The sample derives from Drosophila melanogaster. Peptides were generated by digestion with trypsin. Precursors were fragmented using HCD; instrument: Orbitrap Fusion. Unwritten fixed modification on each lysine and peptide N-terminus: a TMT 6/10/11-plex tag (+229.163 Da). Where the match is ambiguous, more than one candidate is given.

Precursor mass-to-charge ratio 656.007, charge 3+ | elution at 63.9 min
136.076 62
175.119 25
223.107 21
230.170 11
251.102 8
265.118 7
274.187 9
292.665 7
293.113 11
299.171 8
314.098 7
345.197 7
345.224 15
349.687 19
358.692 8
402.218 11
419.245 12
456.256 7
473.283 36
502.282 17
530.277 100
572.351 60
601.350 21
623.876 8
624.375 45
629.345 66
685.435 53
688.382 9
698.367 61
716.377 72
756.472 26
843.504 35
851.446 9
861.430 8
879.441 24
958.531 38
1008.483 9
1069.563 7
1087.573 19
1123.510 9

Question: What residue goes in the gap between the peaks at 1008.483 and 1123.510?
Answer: The residue matching the gap of 115.027 is aspartate (D), residue mass 115.027.

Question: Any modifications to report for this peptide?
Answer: None to report.

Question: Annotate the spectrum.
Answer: 175.119 is y1; 274.187 is y2; 345.224 is y3; 473.283 is y4; 572.351 is y5; 685.435 is y6; 756.472 is y7; 843.504 is y8; 958.531 is y9; 1087.573 is y10; 345.197 is b1; 402.218 is b2; 530.277 is b3; 629.345 is b4; 716.377 is b5; 879.441 is b6; 1008.483 is b7; 1123.510 is b8; 456.256 is y4-NH3; 1069.563 is y10-H2O; 698.367 is b5-H2O; 861.430 is b6-H2O; 502.282 is a3; 601.350 is a4; 688.382 is a5; 851.446 is a6; 223.107 is internal SY-CO; 251.102 is internal SY; 265.118 is internal YE-CO; 293.113 is internal YE; 299.171 is internal VQA; 136.076 is imm Y; 230.170 is tag ion

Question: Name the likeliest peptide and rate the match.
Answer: DGQVSYEDSALVQAVR
Conf.: 0.99

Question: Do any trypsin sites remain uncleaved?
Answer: Zero.